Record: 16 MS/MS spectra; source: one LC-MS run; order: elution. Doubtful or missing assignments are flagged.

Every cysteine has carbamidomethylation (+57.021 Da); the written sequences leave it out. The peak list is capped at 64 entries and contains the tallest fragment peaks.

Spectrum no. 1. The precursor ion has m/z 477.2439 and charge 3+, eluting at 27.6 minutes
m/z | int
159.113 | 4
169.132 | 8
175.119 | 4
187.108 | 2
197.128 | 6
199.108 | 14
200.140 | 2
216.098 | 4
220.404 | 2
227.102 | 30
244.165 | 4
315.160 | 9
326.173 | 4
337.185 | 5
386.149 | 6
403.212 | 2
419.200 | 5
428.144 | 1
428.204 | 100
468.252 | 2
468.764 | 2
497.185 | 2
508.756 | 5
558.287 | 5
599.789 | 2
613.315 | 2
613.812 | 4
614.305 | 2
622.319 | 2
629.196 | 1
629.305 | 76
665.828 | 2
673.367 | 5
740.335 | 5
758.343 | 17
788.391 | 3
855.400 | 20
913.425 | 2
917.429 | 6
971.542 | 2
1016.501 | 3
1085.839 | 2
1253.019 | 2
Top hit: VSQVVEDGPDTKR
Confidence: 90%
Runners-up: n/a
Measured neutral mass: 1428.710 Da
Marked peaks: 917.429 [y8+] | 673.367 [y6+] | 337.185 [y6++] | 740.335 [b7-NH3+] | 558.287 [y10++] | 508.756 [y9++] | 613.812 [y11-NH3++] | 159.113 [a2+] | 175.119 [y1+] | 1016.501 [y9+] | 788.391 [y7+] | 622.319 [y11++] | 665.828 [y12++] | 187.108 [b2+] | 613.315 [y11-H2O++]

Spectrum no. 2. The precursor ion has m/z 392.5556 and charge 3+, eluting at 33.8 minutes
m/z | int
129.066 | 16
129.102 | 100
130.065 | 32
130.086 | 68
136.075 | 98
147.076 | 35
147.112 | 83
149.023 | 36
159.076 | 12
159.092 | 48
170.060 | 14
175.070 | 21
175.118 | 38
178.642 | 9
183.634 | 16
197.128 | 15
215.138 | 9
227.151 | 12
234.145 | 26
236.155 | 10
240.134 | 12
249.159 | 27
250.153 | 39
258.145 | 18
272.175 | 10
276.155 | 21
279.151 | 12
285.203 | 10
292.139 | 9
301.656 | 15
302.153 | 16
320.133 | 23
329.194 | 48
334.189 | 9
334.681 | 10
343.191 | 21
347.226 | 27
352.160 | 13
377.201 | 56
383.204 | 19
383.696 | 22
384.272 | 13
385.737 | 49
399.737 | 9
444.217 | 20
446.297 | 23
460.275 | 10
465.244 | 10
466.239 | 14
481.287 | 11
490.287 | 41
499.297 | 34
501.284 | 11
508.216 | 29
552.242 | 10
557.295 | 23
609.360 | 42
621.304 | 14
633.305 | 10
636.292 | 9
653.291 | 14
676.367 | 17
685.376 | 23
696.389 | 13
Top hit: RKVDWLTEK picked at isotope +1
Confidence: 90%
Runners-up: n/a
Measured neutral mass: 1174.645 Da (M+1 peak)
Marked peaks: 129.102 [y1-H2O+] | 147.112 [y1+] | 130.086 [y1-NH3+] | 377.201 [y3+] | 159.092 [immonium W] | 490.287 [y4+] | 250.153 [b4++] | 499.297 [b4+] | 685.376 [b5+] | 343.191 [b5++] | 276.155 [y2+] | 258.145 [y2-H2O+] | 676.367 [y5+] | 183.634 [b3-H2O++] | 384.272 [b3+] | 481.287 [b4-H2O+] | 334.681 [b5-NH3++] | 285.203 [b2+] | 334.189 [b5-H2O++] | 399.737 [b6++]

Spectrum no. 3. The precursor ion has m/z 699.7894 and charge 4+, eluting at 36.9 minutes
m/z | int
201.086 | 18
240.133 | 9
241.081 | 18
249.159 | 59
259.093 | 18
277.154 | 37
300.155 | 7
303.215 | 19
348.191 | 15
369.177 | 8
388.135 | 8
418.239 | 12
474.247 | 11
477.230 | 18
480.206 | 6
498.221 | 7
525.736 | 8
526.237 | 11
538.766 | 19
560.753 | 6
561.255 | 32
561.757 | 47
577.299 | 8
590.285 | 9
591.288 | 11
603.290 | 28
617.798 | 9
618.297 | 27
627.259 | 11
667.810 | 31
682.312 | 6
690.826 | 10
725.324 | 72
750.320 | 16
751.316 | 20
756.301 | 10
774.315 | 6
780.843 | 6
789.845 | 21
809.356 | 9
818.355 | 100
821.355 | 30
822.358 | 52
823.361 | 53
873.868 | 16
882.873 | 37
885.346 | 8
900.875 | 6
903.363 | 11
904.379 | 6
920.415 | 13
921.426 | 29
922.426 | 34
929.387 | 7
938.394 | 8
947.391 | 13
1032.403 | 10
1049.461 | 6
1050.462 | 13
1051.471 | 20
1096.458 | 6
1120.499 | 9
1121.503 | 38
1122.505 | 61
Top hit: EKEEEEEEEGEDEEEGDRETTIR
Confidence: 90%
Runners-up: n/a
Measured neutral mass: 2795.128 Da
Marked peaks: 818.355 [y14++] | 725.324 [y12++] | 882.873 [y15++] | 667.810 [y11++] | 603.290 [y10++] | 789.845 [y13++] | 538.766 [y9++] | 873.868 [y15-H2O++] | 947.391 [y16++] | 627.259 [b5-H2O+] | 474.247 [y8++] | 903.363 [b7+] | 756.301 [b6-H2O+] | 1032.403 [b8+] | 240.133 [b2-H2O+] | 809.356 [y14-H2O++] | 938.394 [y16-H2O++] | 369.177 [b3-H2O+] | 885.346 [b7-H2O+] | 388.135 [int(EEE)] | 498.221 [b4-H2O+] | 780.843 [y13-H2O++] | 774.315 [b6+]
Another precursor seems to contribute: YLAEVACGDDRK [z=2] - 277.154 [b2+] | 303.215 [y2+] | 348.191 [b3+] | 418.239 [y3+] | 477.230 [b4+] | 590.285 [y5+] | 750.320 [y6+] | 821.355 [y7+] | 1049.461 [y9+] | 1120.499 [y10+]

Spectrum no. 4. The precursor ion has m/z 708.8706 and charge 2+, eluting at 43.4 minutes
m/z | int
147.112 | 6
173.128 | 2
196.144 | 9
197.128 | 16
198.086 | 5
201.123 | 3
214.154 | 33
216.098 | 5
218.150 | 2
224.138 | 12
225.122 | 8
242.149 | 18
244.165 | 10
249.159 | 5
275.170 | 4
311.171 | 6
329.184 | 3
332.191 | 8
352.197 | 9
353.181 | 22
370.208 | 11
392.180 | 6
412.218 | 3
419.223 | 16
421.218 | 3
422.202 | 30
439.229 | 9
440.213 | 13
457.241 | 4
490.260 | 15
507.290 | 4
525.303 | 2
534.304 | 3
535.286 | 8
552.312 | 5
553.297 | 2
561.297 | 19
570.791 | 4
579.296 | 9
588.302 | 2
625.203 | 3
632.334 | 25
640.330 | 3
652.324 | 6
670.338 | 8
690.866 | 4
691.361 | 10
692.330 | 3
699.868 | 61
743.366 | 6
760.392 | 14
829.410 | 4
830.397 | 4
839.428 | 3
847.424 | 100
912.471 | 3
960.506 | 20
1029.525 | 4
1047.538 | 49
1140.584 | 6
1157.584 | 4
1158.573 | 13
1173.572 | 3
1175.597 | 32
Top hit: QLQSISQAAASGGAK
Confidence: 99%
Runners-up: n/a
Measured neutral mass: 1415.727 Da
Marked peaks: 847.424 [y10+] | 699.868 [precursor-H2O++] | 1047.538 [y12+] | 214.154 [a2+] | 1175.597 [y13+] | 632.334 [y8+] | 353.181 [b3-NH3+] | 960.506 [y11+] | 561.297 [y7+] | 242.149 [b2+] | 419.223 [y5+] | 490.260 [y6+] | 760.392 [y9+] | 1158.573 [y13-NH3+] | 440.213 [b4-NH3+] | 224.138 [b2-H2O+] | 370.208 [b3+] | 579.296 [y13-H2O++] | 352.197 [b3-H2O+] | 439.229 [b4-H2O+] | 225.122 [b2-NH3+] | 332.191 [y4+] | 147.112 [y1+] | 743.366 [y9-NH3+] | 198.086 [int(QS-H2O)] | 216.098 [int(QS)] | 552.312 [b5-H2O+] | 830.397 [y10-NH3+] | 457.241 [b4+] | 1029.525 [y12-H2O+] | 275.170 [y3+] | 1157.584 [y13-H2O+] | 829.410 [y10-H2O+] | 640.330 [b6-NH3+] | 839.428 [b8-NH3+] | 201.123 [y2-NH3+] | 553.297 [b5-NH3+] | 218.150 [y2+] | 588.302 [y13++]
Another precursor seems to contribute: IYDLNKPEAEPK [z=2] - 244.165 [y2+] | 392.180 [b3+] | 670.338 [y6+] | 912.471 [y8+] | 1140.584 [y10+] | 1173.572 [b10+]

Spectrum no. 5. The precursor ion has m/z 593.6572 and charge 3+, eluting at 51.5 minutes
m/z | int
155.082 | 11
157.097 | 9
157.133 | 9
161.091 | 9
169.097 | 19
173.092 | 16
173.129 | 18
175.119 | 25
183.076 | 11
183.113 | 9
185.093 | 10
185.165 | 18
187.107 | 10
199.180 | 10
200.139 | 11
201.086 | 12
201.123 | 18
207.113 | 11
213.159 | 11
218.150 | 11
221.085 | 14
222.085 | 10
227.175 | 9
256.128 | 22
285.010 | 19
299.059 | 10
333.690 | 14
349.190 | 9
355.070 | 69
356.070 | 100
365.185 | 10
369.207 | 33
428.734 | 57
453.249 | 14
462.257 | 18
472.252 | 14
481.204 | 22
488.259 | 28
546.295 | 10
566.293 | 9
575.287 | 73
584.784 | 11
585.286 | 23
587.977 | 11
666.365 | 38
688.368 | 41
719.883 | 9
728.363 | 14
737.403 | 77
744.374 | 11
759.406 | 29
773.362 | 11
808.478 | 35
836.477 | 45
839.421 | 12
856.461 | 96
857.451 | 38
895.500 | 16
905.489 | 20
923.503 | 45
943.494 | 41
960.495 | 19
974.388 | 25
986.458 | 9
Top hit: RPAGGGLGAVSPALSGGQAR
Confidence: 90%
Runners-up: n/a
Measured neutral mass: 1777.950 Da
Marked peaks: 856.461 [y9+] | 737.403 [b9+] | 575.287 [y6+] | 428.734 [y9++] | 836.477 [b10+] | 923.503 [b11+] | 688.368 [y7+] | 943.494 [y10+] | 666.365 [b8+] | 808.478 [a10+] | 369.207 [b9++] | 759.406 [y8+] | 488.259 [y5+] | 175.119 [y1+] | 256.128 [int(SPA)] | 905.489 [b11-H2O+] | 169.097 [int(PA)] | 201.123 [int(LS)] | 173.129 [int(LS-CO)] | 462.257 [b11++] | 472.252 [y10++] | 333.690 [b8++] | 453.249 [b11-H2O++] | 839.421 [y9-NH3+] | 587.977 [precursor-NH3+++] | 546.295 [b13++] | 187.107 [int(VS)] | 185.093 [int(SP)] | 157.097 [int(SP-CO)] | 183.113 [int(LS-H2O)]

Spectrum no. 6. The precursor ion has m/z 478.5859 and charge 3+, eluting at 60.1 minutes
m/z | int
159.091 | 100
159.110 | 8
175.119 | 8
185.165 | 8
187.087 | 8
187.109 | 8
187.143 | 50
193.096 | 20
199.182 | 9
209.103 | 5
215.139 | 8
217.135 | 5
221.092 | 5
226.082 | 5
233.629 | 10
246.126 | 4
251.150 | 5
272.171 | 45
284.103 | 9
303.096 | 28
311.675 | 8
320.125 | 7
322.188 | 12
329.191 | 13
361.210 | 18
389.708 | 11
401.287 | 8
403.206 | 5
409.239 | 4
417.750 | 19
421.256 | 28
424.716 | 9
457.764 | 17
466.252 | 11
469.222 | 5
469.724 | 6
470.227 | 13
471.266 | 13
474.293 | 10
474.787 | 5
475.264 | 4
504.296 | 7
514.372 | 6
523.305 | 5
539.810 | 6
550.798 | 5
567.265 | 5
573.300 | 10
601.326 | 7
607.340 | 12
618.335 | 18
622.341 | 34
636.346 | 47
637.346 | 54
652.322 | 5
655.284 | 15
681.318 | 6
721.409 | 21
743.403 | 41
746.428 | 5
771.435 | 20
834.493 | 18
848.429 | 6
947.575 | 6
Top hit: GYLADPAKFPQAR
Confidence: 90%
Runners-up: n/a
Measured neutral mass: 1432.736 Da
Marked peaks: 193.096 [a2+] | 618.335 [y5+] | 457.764 [y8++] | 471.266 [y4+] | 607.340 [y11++] | 175.119 [y1+] | 746.428 [y6+] | 550.798 [y10++] | 221.092 [b2+] | 409.239 [y7++]
Another precursor seems to contribute: AGNNMLLVGVHGPR [z=3] - 272.171 [y2+] | 329.191 [y3+] | 466.252 [y4+] | 622.341 [y6+] | 721.409 [y7+] | 834.493 [y8+] | 947.575 [y9+]

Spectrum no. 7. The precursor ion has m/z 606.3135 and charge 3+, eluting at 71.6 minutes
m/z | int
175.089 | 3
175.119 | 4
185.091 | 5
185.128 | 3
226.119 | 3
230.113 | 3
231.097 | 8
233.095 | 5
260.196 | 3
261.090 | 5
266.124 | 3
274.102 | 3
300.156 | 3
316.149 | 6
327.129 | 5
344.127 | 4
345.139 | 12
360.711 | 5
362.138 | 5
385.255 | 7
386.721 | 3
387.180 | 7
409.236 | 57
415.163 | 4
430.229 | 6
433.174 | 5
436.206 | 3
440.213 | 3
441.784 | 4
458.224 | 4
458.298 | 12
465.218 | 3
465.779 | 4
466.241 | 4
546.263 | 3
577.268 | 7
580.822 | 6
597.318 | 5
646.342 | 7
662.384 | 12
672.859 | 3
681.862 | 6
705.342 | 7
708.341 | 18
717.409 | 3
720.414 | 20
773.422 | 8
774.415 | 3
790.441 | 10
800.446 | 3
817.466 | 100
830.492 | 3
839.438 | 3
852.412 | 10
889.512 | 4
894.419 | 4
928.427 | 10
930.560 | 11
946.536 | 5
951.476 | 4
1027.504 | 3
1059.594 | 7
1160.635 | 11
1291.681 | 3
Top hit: HQSLGGQYGVQGFPTIK
Confidence: 99%
Runners-up: n/a
Measured neutral mass: 1815.919 Da
Marked peaks: 708.341 [b7+] | 458.298 [y4+] | 662.384 [y6+] | 928.427 [b9+] | 790.441 [y7+] | 773.422 [y7-NH3+] | 946.536 [y9+] | 889.512 [y8+] | 466.241 [b4+] | 1027.504 [b10+] | 386.721 [y7-H2O++] | 266.124 [b2+] | 436.206 [b8++] | 260.196 [y2+]
Another precursor seems to contribute: AASDIAMTELPPTHPIR [z=3] - 175.119 [y1+] | 230.113 [b3+] | 345.139 [b4+] | 385.255 [y3+] | 458.224 [b5+] | 720.414 [y6+] | 817.466 [y7+] | 1059.594 [y9+] | 1160.635 [y10+] | 1291.681 [y11+]

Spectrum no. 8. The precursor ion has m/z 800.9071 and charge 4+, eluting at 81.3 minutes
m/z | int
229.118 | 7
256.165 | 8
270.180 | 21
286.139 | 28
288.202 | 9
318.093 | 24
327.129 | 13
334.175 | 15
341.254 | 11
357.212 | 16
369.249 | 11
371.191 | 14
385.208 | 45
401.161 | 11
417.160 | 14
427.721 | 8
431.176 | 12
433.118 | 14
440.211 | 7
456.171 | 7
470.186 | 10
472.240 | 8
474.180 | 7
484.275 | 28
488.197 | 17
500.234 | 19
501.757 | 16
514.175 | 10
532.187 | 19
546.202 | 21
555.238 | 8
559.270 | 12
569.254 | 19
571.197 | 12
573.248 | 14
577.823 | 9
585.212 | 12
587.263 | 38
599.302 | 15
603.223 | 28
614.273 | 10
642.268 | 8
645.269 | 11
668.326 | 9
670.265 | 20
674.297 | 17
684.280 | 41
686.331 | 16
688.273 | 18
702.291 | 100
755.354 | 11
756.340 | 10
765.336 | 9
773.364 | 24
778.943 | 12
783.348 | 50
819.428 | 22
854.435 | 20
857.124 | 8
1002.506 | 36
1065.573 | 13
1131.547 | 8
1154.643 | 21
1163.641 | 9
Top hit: ETTSNVLPNDPFNTNPPKAPLVPHSGSIEK
Confidence: 60%
Runners-up: n/a
Measured neutral mass: 3199.599 Da
Marked peaks: 819.428 [y23+++] | 854.435 [y8+] | 1065.573 [y20++] | 778.943 [y15++] | 614.273 [b6-H2O+] | 1163.641 [y11+] | 427.721 [y8++] | 857.124 [y24+++]

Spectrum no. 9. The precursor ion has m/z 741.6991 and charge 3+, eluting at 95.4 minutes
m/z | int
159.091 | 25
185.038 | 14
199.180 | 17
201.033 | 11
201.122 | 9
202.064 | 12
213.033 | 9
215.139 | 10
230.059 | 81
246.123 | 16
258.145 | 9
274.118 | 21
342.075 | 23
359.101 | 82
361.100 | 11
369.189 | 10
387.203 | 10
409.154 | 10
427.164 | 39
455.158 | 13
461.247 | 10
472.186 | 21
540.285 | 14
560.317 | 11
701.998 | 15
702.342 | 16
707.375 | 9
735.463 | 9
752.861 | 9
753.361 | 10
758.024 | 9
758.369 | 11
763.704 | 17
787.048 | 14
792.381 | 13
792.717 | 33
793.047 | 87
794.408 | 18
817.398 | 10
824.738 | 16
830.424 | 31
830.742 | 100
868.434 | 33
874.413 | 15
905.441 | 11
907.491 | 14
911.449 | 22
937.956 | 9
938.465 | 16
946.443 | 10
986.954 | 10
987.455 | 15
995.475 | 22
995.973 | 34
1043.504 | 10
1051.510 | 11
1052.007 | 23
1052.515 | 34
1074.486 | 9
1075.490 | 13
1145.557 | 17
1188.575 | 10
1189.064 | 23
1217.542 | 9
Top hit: SDPSRETDDTLVLSFVGQTR
Confidence: 90%
Runners-up: n/a
Measured neutral mass: 2222.075 Da
Marked peaks: 794.408 [y7+] | 907.491 [y8+] | 560.317 [y5+] | 461.247 [y4+] | 387.203 [y3-NH3+] | 1217.542 [b11+] | 707.375 [y6+]

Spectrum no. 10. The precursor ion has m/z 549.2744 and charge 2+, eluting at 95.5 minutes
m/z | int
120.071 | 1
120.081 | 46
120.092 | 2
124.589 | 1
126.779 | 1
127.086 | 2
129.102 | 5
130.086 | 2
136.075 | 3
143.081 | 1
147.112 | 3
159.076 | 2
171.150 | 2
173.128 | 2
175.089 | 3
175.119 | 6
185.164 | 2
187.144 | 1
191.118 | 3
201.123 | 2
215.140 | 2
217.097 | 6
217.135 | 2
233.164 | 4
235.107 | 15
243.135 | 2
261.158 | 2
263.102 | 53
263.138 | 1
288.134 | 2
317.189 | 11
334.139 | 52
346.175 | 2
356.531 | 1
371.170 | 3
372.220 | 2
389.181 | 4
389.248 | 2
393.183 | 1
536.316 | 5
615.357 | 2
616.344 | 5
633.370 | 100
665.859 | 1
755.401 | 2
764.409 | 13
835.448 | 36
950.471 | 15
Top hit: FDAMPFTLR
Confidence: 99%
Runners-up: n/a
Measured neutral mass: 1096.534 Da
Marked peaks: 633.370 [y5+] | 263.102 [b2+] | 334.139 [b3+] | 120.081 [immonium F] | 835.448 [y7+] | 235.107 [a2+] | 950.471 [y8+] | 764.409 [y6+] | 317.189 [y5++] | 175.119 [y1+] | 616.344 [y5-NH3+] | 536.316 [y4+] | 346.175 [int(PFT)] | 615.357 [y5-H2O+] | 215.140 [int(TL)] | 372.220 [y3-NH3+] | 389.248 [y3+] | 187.144 [int(TL-CO)]

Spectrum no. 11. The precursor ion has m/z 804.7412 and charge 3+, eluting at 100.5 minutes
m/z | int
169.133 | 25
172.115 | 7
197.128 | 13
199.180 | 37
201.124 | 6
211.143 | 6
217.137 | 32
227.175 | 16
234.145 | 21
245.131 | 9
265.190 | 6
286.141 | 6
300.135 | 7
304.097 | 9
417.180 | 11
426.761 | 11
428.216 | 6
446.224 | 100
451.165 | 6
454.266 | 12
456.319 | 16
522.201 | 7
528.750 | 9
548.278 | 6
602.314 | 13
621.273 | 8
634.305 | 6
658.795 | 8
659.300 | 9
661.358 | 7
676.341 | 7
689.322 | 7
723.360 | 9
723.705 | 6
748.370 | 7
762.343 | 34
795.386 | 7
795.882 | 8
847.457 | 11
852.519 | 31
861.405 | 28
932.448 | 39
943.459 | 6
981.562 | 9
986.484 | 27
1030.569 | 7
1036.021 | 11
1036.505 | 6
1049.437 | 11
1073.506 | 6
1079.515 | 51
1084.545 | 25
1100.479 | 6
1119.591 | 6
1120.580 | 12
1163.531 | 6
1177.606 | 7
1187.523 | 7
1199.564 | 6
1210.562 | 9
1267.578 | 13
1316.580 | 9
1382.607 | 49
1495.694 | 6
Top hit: MLPVSGGFHTCLMEPAVEPLVK
Confidence: 90%
Runners-up: n/a
Measured neutral mass: 2411.202 Da
Marked peaks: 217.137 [a2+] | 852.519 [y8+] | 986.484 [y18++] | 1084.545 [y20++] | 456.319 [y4+] | 426.761 [y8++] | 1036.021 [y19++] | 981.562 [y9+] | 245.131 [b2+] | 1187.523 [b11+]
Another precursor seems to contribute: ILDGMFAVCGVPDSK [z=2] - 227.175 [b2+] | 234.145 [y2+] | 446.224 [y4+] | 602.314 [y6+] | 748.370 [b7+] | 762.343 [y7+] | 932.448 [y9+] | 1079.515 [y10+] | 1210.562 [y11+] | 1267.578 [y12+] | 1382.607 [y13+] | 1495.694 [y14+]

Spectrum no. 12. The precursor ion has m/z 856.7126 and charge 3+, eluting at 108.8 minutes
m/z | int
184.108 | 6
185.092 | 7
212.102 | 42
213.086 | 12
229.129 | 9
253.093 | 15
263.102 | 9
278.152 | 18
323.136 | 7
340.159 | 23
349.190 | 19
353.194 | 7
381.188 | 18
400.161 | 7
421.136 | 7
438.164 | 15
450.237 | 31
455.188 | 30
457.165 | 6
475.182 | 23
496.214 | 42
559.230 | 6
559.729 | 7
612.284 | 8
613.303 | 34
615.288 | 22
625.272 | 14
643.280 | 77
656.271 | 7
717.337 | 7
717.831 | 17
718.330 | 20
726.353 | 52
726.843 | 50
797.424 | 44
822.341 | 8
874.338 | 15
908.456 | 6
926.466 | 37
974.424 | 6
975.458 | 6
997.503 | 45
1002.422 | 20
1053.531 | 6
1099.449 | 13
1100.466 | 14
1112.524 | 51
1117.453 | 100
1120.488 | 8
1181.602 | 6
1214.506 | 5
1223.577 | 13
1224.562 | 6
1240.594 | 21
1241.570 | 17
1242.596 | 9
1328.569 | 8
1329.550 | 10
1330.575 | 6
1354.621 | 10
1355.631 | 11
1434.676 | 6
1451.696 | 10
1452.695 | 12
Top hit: GSVHDFPDFDPNQDAEALYTAMK
Confidence: 99%
Runners-up: n/a
Measured neutral mass: 2567.116 Da
Marked peaks: 1117.453 [b10+] | 643.280 [b6+] | 726.353 [y13++] | 1112.524 [y10+] | 997.503 [y9+] | 797.424 [y7+] | 212.102 [int(PN)] | 496.214 [b5+] | 926.466 [y8+] | 613.303 [y5+] | 450.237 [y4+] | 455.188 [int(DPNQ)] | 340.159 [int(PNQ)] | 475.182 [int(DFPD)] | 615.288 [a6+] | 1240.594 [y11+] | 718.330 [y13-NH3++ 13C] | 1002.422 [b9+] | 349.190 [y3+] | 381.188 [b4+] | 278.152 [y2+] | 717.831 [y13-NH3++] | 253.093 [int(HD)] | 625.272 [b6-H2O+] | 1099.449 [b10-H2O+] | 1223.577 [y11-NH3+] | 213.086 [int(PD)] | 1452.695 [y13+ 13C] | 1355.631 [y12+ 13C] | 1354.621 [y12+] | 1451.696 [y13+] | 263.102 [int(DF)] | 1328.569 [b12+] | 612.284 [y11-NH3++] | 185.092 [int(PD-CO)] | 353.194 [a4+] | 400.161 [int(HDF)] | 559.729 [b10++ 13C] | 656.271 [b12-NH3++] | 717.337 [y13-H2O++] | 184.108 [int(PN-CO)] | 559.230 [b10++] | 908.456 [y8-H2O+] | 1434.676 [y13-NH3+] | 1214.506 [b11+]

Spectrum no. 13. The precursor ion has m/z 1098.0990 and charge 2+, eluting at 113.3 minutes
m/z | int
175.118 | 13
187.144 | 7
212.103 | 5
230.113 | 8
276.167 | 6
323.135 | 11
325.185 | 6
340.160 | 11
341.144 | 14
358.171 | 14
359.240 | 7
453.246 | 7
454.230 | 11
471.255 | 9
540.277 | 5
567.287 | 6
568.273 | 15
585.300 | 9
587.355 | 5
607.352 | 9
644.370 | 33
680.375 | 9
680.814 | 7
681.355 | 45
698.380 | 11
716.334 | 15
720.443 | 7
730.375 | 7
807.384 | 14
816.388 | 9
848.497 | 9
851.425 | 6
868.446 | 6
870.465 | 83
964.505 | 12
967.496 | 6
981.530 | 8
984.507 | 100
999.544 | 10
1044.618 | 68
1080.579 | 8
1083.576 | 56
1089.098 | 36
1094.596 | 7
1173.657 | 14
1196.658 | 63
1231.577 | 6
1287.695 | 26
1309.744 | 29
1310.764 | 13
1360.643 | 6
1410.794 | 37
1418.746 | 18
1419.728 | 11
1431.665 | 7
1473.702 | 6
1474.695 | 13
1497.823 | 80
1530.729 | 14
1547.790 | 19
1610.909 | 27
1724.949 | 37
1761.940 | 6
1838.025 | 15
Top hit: QTQLNLSTLLVNPEGPTLTR
Confidence: 99%
Runners-up: n/a
Measured neutral mass: 2194.183 Da
Marked peaks: 984.507 [y9+] | 870.465 [y8+] | 1497.823 [y14+] | 1196.658 [y11+] | 1083.576 [y10+] | 681.355 [b6-NH3+] | 1410.794 [y13+] | 1724.949 [y16+] | 1089.098 [precursor-H2O++] | 644.370 [y6+] | 1309.744 [y12+] | 1610.909 [y15+] | 568.273 [b5-NH3+] | 1838.025 [y17+] | 341.144 [b3-NH3+] | 358.171 [b3+] | 175.118 [y1+] | 454.230 [b4-NH3+] | 340.160 [b3-H2O+] | 698.380 [b6+] | 999.544 [b9+] | 680.375 [b6-H2O+] | 471.255 [b4+] | 585.300 [b5+] | 230.113 [b2+] | 981.530 [b9-H2O+] | 453.246 [b4-H2O+] | 868.446 [b8-H2O+] | 567.287 [b5-H2O+] | 276.167 [y2+] | 212.103 [b2-H2O+] | 587.355 [y5+]
Another precursor seems to contribute: LSQTSNVDKEEEAVTIEMNEPVQLTFALR [z=3] - 359.240 [y3+] | 607.352 [y5+] | 720.443 [y6+] | 730.375 [b7+] | 848.497 [y7+] | 1044.618 [y9+] | 1173.657 [y10+] | 1231.577 [b11+] | 1287.695 [y11+] | 1418.746 [y12+] | 1431.665 [b13+] | 1530.729 [b14+] | 1547.790 [y13+]

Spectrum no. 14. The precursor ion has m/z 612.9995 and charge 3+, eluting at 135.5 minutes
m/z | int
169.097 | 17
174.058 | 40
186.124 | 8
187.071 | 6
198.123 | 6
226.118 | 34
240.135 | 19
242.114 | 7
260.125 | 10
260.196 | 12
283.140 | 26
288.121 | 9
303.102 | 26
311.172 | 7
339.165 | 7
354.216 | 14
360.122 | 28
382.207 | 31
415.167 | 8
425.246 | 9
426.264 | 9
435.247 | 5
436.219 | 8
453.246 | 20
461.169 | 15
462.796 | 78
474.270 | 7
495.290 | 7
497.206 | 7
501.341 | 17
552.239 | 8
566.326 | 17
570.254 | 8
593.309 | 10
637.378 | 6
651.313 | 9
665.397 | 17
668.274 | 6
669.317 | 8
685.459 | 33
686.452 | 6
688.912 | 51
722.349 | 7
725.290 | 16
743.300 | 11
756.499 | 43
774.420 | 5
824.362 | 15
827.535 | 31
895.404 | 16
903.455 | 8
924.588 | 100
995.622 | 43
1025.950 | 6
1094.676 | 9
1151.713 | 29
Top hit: [Acetyl]-MEGTPQGVAPAAALAAVLK
Confidence: 99%
Runners-up: n/a
Measured neutral mass: 1835.977 Da
Marked peaks: 924.588 [y10+] | 462.796 [y10++] | 688.912 [y15++] | 995.622 [y11+] | 756.499 [y8+] | 174.058 [b1+] | 226.118 [int(PQ)] | 685.459 [y7+] | 382.207 [int(PQGV)] | 827.535 [y9+] | 1151.713 [y13+] | 360.122 [b3+] | 283.140 [int(PQG)] | 303.102 [b2+] | 453.246 [int(PQGVA)] | 240.135 [int(APA)] | 169.097 [int(AP)] | 501.341 [y5+] | 895.404 [b9-H2O+] | 725.290 [b7-H2O+] | 824.362 [b8-H2O+] | 461.169 [b4+] | 260.196 [y2+] | 743.300 [b7+] | 311.172 [int(APAA)] | 495.290 [int(PAAALA)] | 668.274 [b6-H2O+] | 187.071 [int(EG)] | 198.123 [int(PQ-CO)]

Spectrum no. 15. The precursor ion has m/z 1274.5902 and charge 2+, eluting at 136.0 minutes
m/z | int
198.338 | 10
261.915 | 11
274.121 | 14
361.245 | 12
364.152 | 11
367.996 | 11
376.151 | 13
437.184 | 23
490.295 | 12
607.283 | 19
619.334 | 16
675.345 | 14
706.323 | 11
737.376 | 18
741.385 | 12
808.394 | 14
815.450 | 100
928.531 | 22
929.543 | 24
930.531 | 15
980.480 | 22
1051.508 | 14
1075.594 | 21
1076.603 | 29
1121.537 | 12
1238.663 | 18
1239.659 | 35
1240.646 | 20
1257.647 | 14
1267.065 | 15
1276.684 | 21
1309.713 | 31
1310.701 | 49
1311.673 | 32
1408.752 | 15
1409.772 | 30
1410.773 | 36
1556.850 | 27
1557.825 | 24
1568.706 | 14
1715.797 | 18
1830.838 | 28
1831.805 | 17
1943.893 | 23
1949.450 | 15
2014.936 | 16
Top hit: none found
Measured neutral mass: 2547.166 Da

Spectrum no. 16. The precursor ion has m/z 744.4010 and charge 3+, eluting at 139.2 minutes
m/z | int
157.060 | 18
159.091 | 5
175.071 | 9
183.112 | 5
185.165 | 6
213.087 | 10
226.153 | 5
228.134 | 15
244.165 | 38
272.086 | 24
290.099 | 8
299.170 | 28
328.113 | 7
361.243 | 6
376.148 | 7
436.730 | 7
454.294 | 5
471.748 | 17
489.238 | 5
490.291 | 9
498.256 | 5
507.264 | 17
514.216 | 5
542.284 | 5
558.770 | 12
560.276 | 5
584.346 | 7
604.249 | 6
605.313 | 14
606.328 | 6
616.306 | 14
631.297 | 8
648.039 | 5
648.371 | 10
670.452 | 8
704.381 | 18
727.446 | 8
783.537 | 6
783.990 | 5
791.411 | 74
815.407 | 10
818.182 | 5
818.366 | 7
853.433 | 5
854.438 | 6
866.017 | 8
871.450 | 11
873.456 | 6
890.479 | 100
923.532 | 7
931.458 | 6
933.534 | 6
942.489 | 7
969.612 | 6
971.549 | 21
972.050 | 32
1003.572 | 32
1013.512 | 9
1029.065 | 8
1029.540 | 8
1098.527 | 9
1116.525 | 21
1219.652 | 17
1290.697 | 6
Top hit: SSDPDYLAAVDKWLTVLLPK
Confidence: 90%
Runners-up: n/a
Measured neutral mass: 2230.181 Da
Marked peaks: 244.165 [y2+] | 972.050 [y17++ 13C] | 272.086 [b3-H2O+] | 971.549 [y17++] | 157.060 [b2-H2O+] | 648.371 [y17+++ 13C] | 175.071 [b2+] | 727.446 [y13++] | 1029.065 [y18++] | 290.099 [b3+] | 670.452 [y6+] | 969.612 [y8+] | 783.537 [y7+] | 226.153 [y2-H2O+] | 159.091 [immonium W] | 783.990 [y14++] | 648.039 [y17+++]

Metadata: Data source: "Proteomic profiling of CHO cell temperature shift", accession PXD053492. The sample comes from Cricetulus griseus. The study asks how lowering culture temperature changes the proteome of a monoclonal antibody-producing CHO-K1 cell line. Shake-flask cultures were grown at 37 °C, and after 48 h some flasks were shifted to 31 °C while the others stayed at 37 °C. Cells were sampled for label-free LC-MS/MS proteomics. Sample details: strain: CHO-K1 (monoclonal antibody producing); material: cells; medium: SFM-II; treatment: temperature shift to 31 °C. Peptides were produced with trypsin as the protease. Acquisition details: instrument Orbitrap Eclipse, fragmentation HCD.